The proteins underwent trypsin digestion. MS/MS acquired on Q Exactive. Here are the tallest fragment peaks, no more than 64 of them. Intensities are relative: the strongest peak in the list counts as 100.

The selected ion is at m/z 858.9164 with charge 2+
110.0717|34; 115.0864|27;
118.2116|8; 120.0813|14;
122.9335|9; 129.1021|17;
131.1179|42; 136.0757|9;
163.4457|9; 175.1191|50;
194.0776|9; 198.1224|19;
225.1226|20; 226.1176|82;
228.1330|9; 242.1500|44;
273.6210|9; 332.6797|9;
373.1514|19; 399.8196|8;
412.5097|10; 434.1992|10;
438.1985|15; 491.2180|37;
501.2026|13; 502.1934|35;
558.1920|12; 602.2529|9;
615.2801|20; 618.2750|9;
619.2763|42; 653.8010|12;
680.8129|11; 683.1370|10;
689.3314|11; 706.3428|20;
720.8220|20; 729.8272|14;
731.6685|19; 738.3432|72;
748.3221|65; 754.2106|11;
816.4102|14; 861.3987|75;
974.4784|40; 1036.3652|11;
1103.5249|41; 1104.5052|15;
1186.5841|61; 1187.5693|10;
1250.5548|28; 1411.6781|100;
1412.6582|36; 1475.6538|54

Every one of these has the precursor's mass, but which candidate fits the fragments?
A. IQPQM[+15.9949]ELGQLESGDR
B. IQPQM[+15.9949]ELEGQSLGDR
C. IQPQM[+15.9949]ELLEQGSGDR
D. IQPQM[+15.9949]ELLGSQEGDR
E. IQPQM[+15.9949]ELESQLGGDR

C (IQPQM[+15.9949]ELLEQGSGDR).

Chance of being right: 99%
Matched peaks: 175.1191 = y1 | 198.1224 = int QP-CO | 225.1226 = b2-NH3 | 226.1176 = int QP | 242.1500 = b2 | 373.1514 = int PQM[+15.9949] | 434.1992 = y4 | 491.2180 = y5 | 502.1934 = int PQM[+15.9949]E | 602.2529 = y6-NH3 | 615.2801 = int PQM[+15.9949]EL | 619.2763 = y6 | 680.8129 = y12-H2O 2+ | 706.3428 = y13-CH4SO 2+ | 729.8272 = y13-NH3 2+ | 738.3432 = y13 2+ | 748.3221 = y7 | 861.3987 = y8 | 974.4784 = y9 | 1103.5249 = y10 | 1250.5548 = y11 | 1411.6781 = y13-CH4SO | 1475.6538 = y13